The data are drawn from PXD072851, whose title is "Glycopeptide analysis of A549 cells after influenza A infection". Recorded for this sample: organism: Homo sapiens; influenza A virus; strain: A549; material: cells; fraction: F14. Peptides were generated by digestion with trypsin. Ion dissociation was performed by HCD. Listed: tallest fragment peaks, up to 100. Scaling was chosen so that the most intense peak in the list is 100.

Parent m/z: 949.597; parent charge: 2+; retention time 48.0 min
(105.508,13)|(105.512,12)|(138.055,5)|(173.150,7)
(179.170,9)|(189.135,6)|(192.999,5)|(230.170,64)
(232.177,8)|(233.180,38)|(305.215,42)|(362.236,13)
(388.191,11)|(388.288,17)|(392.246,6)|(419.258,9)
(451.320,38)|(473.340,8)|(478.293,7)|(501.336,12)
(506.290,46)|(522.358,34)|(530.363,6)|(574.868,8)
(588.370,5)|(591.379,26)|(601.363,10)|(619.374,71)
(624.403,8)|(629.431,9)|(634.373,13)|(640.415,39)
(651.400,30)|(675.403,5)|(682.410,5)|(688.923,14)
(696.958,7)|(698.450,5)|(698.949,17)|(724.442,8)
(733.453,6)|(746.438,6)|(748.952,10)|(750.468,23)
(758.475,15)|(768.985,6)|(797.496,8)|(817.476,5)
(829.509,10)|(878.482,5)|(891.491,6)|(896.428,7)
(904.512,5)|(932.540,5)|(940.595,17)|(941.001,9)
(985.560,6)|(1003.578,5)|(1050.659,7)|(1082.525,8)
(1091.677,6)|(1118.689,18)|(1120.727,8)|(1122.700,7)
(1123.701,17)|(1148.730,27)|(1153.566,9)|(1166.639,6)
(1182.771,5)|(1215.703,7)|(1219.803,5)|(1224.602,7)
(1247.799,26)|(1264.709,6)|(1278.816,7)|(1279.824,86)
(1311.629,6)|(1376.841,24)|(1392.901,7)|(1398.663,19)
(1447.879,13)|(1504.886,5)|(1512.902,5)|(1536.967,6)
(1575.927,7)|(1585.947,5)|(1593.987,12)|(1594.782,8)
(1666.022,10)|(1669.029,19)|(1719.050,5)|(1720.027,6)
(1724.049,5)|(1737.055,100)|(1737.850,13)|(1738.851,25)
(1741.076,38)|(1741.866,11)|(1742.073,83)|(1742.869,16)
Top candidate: (tmtpro)-GGSLPK(tmtpro)VEAK(tmtpro) (0.99)
PTMs: a TMTpro tag on the N-terminus, a TMTpro tag on K6 and a TMTpro tag on K10
Formula: C67[13C]21H151N15[15N]6O23
Calculated monoisotopic mass: 1897.1818 Da
Matched intensity: 45%
Bonds covered: 9 of 9
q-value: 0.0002
Species: Homo sapiens
Fragment assignments:
305.215,tag ion
362.236,b1
419.258,b2
451.320,y1
478.293,a3
506.290,b3
522.358,y2
574.868,b6^2
591.379,a4
601.363,b4-H2O
619.374,b4
624.403,b7^2
629.431,internal PK(tmtpro)V
634.373,y3-NH3
640.415,y6^2
651.400,y3
688.923,b8^2
696.958,y7^2
724.442,b9^2
750.468,y4
758.475,internal PK(tmtpro)VE
768.985,y9^2
829.509,internal PK(tmtpro)VEA
940.595,prec-H2O^2
1120.727,a6
1148.730,b6
1182.771,y5
1219.803,a7
1247.799,b7
1279.824,y6
1376.841,b8
1392.901,y7
1447.879,b9
1536.967,y9